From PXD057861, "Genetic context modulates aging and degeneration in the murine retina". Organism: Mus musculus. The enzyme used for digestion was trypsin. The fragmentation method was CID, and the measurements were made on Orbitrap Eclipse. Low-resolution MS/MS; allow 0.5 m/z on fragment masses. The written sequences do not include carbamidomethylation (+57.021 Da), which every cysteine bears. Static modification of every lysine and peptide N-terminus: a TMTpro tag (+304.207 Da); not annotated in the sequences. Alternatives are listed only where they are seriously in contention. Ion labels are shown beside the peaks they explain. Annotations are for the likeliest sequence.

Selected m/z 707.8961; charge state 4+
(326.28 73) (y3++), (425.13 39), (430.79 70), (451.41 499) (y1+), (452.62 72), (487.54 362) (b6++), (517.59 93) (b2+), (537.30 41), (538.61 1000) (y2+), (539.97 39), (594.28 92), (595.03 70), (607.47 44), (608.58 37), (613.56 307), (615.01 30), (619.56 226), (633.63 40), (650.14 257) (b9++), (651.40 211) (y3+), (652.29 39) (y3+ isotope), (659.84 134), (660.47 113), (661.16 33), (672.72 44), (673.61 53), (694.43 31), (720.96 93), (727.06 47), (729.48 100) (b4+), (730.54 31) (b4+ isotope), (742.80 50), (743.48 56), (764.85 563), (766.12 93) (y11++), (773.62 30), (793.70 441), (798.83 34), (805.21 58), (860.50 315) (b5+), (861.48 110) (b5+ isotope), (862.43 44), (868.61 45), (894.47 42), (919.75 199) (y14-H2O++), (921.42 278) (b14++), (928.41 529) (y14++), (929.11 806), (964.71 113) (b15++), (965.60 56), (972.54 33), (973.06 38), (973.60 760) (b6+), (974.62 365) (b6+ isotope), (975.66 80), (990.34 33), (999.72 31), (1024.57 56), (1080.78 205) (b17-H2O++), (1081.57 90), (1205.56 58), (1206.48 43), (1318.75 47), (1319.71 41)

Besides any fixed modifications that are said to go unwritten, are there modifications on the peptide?
No modifications to list.

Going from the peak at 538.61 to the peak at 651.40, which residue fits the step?
Observed 112.79, residue mass 113.08, matched to leucine or isoleucine (L/I).

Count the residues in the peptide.
20 amino acid residues.

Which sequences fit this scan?
LVPDMIPEVVSEQVSSYLSK (confidence 99%)

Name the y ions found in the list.
y1, y2, y3, y11 and y14.